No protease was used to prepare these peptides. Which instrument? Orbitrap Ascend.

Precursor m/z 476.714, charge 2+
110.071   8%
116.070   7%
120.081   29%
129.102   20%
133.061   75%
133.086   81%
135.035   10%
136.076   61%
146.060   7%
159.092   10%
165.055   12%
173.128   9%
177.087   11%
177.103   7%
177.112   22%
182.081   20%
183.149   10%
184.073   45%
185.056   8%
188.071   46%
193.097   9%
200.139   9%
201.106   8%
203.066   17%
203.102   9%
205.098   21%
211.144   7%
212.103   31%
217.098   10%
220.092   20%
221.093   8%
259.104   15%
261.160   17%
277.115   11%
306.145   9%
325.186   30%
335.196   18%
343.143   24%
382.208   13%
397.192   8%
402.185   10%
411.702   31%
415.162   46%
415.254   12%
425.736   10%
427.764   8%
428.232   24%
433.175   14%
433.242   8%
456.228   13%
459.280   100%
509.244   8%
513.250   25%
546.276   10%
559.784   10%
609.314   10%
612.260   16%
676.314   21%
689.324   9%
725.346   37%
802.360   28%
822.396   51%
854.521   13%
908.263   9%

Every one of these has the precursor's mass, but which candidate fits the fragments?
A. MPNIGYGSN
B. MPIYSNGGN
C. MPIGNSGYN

A, namely MPNIGYGSN. Matched b and y ions per candidate: 7 for A, 1 for B and 2 for C.

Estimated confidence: almost certain
Fragment assignments: 133.061 (y1), 136.076 (imm. Y), 325.186 (int(PNI)), 802.360 (b8-H2O), 513.250 (b5), 343.143 (b3), 428.232 (a4), 676.314 (b6), 220.092 (y2), 203.066 (y2-NH3), 259.104 (y3-H2O), 382.208 (int(PNIG)), 456.228 (b4), 277.115 (y3), 201.106 (a2)